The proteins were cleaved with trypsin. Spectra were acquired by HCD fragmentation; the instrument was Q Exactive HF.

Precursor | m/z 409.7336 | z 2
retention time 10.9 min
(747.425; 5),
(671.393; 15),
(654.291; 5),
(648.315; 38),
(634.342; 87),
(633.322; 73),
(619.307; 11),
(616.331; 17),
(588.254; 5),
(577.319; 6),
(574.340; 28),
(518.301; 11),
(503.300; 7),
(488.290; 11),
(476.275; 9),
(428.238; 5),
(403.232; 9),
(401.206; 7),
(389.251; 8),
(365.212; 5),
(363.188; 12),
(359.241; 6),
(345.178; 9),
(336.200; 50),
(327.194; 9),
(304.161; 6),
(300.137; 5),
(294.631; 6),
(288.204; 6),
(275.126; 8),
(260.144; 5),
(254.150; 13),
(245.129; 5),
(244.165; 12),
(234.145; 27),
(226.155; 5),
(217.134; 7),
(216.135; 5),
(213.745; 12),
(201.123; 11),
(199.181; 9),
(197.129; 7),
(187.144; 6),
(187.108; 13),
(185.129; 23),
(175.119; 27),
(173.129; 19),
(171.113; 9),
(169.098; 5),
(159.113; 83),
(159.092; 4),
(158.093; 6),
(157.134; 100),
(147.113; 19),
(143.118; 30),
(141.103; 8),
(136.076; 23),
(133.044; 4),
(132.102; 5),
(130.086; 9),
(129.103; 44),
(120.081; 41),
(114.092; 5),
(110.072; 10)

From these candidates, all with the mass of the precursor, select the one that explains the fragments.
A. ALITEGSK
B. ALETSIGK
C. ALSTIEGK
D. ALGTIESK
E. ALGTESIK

The answer is D. The b and y ion matches total 5 for A, 4 for B, 4 for C, 8 for D and 6 for E.

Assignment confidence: confident
Peak labels: 147.113: y1; 234.145: y2; 363.188: y3; 476.275: y4; 577.319: y5; 634.342: y6; 747.425: y7; 185.129: b2; 129.103: y1-H2O; 130.086: y1-NH3; 216.135: y2-H2O; 345.178: y3-H2O; 616.331: y6-H2O; 365.212: y7-H2O 2+; 157.134: a2; 401.206: internal GTIE